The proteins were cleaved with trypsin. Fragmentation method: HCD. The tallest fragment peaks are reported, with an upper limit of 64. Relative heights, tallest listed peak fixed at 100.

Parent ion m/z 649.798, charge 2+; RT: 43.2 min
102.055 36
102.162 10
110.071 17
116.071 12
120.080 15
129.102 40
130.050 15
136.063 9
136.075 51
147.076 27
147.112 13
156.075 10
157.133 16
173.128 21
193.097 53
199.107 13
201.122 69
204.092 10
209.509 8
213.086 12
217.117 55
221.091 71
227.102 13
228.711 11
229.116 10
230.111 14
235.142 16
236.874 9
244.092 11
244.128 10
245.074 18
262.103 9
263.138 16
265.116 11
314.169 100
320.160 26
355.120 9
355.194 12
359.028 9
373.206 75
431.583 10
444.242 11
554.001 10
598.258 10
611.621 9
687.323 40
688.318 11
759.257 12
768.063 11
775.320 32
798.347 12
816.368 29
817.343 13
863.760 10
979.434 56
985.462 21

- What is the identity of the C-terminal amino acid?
  That is lysine (K).

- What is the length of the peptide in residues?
  12 residues in total.

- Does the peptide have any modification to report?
  No, there is none to report.

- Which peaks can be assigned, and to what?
  147.112 (y1 +K), 373.206 (y3 +PE), 444.242 (y4 +A), 687.323 (y7 +GDA), 816.368 (y8 +E), 979.434 (y9 +Y), 221.091 (b2 +GY), 320.160 (b3 +V), 129.102 (y1-H2O), 355.194 (y3-H2O), 798.347 (y8-H2O), 193.097 (a2), 244.092 (internal-GDA), 102.055 (imm E), 136.075 (imm Y)

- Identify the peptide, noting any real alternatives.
  GYVYEGDAAPEK
Estimated confidence: almost certain
Could also be: none found

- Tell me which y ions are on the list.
  y1, y3, y4, y7, y8 and y9.

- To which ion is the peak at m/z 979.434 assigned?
  Peak m/z 979.434 -> y9: the last 9 residues (YEGDAAPEK), charge 1+.

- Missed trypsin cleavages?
  Count: 0.